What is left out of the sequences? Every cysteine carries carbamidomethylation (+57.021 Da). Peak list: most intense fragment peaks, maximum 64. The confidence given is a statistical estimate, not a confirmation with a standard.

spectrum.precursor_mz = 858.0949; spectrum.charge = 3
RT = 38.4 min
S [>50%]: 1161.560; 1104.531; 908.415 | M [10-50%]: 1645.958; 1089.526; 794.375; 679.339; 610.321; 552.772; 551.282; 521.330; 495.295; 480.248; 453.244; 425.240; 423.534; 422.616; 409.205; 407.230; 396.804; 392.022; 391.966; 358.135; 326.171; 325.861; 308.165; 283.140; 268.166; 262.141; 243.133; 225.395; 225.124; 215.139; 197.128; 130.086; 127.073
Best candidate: ELTVANPAVLGTNMGPVNDQAAFDK
Reliability: very likely, 90%
Modified residues: none | Formula: C111H178N30O38S | Cleavages seen: 10 of 24 | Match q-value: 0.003 | Measured neutral mass: 2571.263 Da
Fragment assignments: y1-NH3+ 130.086; internal PV 197.128; a2+ 215.139; b2-H2O+ 225.124; b2+ 243.133; y2+ 262.141; internal PAV 268.166; internal ANP 283.140; b3-H2O+ 326.171; internal NDQ 358.135; y3+ 409.205; b4-H2O+ 425.240; y4+ 480.248; y5+ 551.282; y10++ 552.772; b6-H2O+ 610.321; y6+ 679.339; y7+ 794.375; y8+ 908.415; y10+ 1104.531; y11+ 1161.560

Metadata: Digestion: trypsin. Fragmentation by HCD; spectra measured on Q Exactive HF.